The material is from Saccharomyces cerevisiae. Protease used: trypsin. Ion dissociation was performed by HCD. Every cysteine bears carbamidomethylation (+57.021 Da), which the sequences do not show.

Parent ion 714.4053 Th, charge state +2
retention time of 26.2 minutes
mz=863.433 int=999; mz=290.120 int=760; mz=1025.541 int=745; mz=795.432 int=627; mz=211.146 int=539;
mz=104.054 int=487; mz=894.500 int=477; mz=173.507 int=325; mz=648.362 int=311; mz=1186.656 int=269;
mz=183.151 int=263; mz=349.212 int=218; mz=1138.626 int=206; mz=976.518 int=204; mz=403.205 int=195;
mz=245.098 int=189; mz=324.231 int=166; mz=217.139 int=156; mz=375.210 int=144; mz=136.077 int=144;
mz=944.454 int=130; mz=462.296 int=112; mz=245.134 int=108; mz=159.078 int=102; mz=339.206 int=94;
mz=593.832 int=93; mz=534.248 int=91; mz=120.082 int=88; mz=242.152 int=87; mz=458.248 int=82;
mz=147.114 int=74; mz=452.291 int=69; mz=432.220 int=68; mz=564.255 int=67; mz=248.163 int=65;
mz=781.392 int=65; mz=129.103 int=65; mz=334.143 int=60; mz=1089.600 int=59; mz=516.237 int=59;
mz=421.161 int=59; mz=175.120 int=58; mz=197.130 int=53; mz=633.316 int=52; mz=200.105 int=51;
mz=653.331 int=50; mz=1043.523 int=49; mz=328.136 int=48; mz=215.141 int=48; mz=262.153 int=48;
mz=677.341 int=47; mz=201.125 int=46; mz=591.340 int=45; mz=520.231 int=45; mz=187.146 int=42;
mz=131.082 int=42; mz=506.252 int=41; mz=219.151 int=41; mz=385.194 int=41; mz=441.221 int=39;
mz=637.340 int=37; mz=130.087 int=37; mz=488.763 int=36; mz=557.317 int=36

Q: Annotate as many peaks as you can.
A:
ion	m/z
y7+	863.433
y10+	1186.656
y8+	976.518
LPI internal	324.231
b4+	339.206
y10++	593.832
F immonium	120.082
b3+	242.152
b5+	452.291
y7++	432.220
y9+	1089.600
y1+	175.120
y2+	262.153
y5+	637.340
y8++	488.763

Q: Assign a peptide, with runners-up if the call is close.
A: GALPIIPEFVESR - 0.99

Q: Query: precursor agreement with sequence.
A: By calculation the m/z is 714.3983, which means an error of +9.8 ppm.

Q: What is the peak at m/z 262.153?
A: Assignment for m/z 262.153: y2+, i.e. the last 2 residues (SR), charge 1+.